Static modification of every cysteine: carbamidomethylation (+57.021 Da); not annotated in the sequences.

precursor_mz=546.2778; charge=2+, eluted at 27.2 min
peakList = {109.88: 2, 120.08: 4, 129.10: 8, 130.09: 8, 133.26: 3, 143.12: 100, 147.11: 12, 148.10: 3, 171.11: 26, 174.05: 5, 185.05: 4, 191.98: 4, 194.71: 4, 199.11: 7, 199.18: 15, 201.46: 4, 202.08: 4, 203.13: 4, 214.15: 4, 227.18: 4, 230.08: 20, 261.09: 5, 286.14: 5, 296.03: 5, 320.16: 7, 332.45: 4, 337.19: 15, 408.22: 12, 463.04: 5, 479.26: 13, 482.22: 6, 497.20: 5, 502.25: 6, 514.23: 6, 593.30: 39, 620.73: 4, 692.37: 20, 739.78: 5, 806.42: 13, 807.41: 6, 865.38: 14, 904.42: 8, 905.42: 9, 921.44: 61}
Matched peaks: 147.11 (y1) | 337.19 (y2) | 408.22 (y3) | 479.26 (y4) | 593.30 (y5) | 692.37 (y6) | 806.42 (y7) | 921.44 (y8) | 171.11 (b2) | 286.14 (b3) | 129.10 (y1-H2O) | 130.09 (y1-NH3) | 320.16 (y2-NH3) | 904.42 (y8-NH3) | 482.22 (b5-NH3) | 143.12 (a2) | 202.08 (internal DN-CO) | 230.08 (internal DN) | 905.42 (y8-NH3 iso1)
Top candidate: GLDNVNAAW[Trp->Kynurenin]K [0.90]
Elemental formula: C47H74N14O16; Monoisotopic mass: 1090.5407 Da; Mass error: +0.3 ppm; Intensity explained: 75%; Protein match: Chaperone protein DnaK (dnaK, A5FGL1); Location: 581-590; Taxon: Flavobacterium johnsoniae; Precursor neutral mass: 1090.541 Da

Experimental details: Derived from Flavobacterium johnsoniae UW101. Conditions of this sample: strain: UW101; extract: SDS-PAGE gel bands, trypsin digest. Digest: trypsin. Recorded on Orbitrap Fusion Lumos.